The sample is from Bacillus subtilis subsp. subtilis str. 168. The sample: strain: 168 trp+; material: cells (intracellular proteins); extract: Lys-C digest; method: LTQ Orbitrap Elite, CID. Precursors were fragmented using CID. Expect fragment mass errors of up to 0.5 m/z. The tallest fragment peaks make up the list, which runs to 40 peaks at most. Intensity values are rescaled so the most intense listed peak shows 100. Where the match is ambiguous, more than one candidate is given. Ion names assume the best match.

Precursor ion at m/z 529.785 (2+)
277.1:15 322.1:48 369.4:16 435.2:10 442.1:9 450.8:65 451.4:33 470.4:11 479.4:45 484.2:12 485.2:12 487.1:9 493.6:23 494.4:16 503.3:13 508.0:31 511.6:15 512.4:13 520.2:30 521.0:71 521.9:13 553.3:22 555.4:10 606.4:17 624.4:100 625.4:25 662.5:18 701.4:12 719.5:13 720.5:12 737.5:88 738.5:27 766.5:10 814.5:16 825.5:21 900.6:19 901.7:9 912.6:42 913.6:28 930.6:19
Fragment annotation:
m/z 322.1: b_3
m/z 369.4: y_6(2+)
m/z 435.2: b_4
m/z 450.8: y_7(2+)
m/z 479.4: y_8(2+)
m/z 521.0: precursor-H2O(2+)
m/z 553.3: y_4
m/z 606.4: y_5-H2O
m/z 624.4: y_5
m/z 625.4: y_5 iso1
m/z 662.5: b_6
m/z 719.5: y_6-H2O
m/z 737.5: y_6
m/z 738.5: y_6 iso1
m/z 825.5: b_7
m/z 900.6: y_7
m/z 901.7: y_7 iso1
m/z 912.6: b_8
m/z 913.6: b_8 iso1
Leading candidate: TGYLARYSK
Chance of being right: 99%
Competing matches: none found
Modifications: none
Formula: C48H75N13O14
Protein: Dihydroxy-acid dehydratase (ilvD, P51785)
Location: 537-545
Taxon: Bacillus subtilis
Neutral mass: 1057.555 Da